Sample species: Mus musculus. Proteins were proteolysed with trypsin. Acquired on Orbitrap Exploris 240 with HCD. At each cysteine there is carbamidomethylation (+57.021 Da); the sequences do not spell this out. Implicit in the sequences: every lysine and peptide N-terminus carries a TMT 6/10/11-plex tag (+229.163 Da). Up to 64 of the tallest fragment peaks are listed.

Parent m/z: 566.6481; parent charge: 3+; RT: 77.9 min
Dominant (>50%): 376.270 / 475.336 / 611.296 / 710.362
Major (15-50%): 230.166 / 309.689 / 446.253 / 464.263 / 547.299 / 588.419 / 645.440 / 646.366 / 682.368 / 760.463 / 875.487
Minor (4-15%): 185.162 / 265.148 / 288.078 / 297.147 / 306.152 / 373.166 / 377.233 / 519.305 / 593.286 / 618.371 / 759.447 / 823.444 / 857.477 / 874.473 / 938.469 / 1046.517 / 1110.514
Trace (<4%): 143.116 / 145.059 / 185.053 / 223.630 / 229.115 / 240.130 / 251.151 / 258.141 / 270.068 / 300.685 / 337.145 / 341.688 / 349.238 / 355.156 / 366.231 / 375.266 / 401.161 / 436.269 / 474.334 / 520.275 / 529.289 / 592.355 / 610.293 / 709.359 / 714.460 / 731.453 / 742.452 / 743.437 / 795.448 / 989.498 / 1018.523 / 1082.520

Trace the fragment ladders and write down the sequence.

The precursor at m/z 566.6481, charge 3+, has a neutral mass of 1696.922 Da.

y series, C-terminal end first, starting from the mass of water plus a proton (19.018):
y1 376.270: +357.252 = K(+229.16)
y2 475.336: +99.066 = V
y3 588.419: +113.083 = L/I
y4 645.440: +57.021 = G
y5 760.463: +115.023 = tentatively D
y6 875.487: +115.024 = D
Going from the last y ion to the whole peptide (MH+): 822.44 = a gap, left open

Take a proton (1.007) as the start and read the b series from the N-terminus:
b1 377.233: +376.226 = F with the terminal +229.16
b2 464.263: +87.030 = S
b3 611.296: +147.033 = M(+15.99)
b4 710.362: +99.066 = V
b5 823.444: +113.082 = L/I
b6 938.469: +115.025 = D
b8 1110.514: +172.045 = maybe D + G; order not shown
The last b ion falls 569.41 short of MH+ minus water, which corresponds to a gap, left open

Result: FSM[+15.9949]VLD<gap 115.023>GLVK, incomplete where a mass is shown. Each L may be isoleucine.

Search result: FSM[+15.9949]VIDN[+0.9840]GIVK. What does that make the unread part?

115.023: N[+0.9840], 115.027 by calculation
Total: 1696.948 Da calculated, 1696.922 Da from the precursor.

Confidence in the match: near certain
Peak annotations: 229.115 = ID internal, 230.166 = intact tag, 288.078 = DN[+0.9840]G internal, 349.238 = a1, 376.270 = y1, 377.233 = b1, 401.161 = IDN[+0.9840]G internal, 436.269 = a2, 446.253 = b2-H2O, 464.263 = b2, 475.336 = y2, 547.299 = b3-CH4SO, 588.419 = y3, 593.286 = b3-H2O, 611.296 = b3, 645.440 = y4, 646.366 = b4-CH4SO, 682.368 = a4, 710.362 = b4, 743.437 = y5-NH3, 759.447 = b5-CH4SO, 760.463 = y5, 795.448 = a5, 823.444 = b5, 857.477 = y6-H2O, 874.473 = b6-CH4SO, 875.487 = y6, 938.469 = b6, 989.498 = b7-CH4SO, 1046.517 = b8-CH4SO, 1082.520 = a8, 1110.514 = b8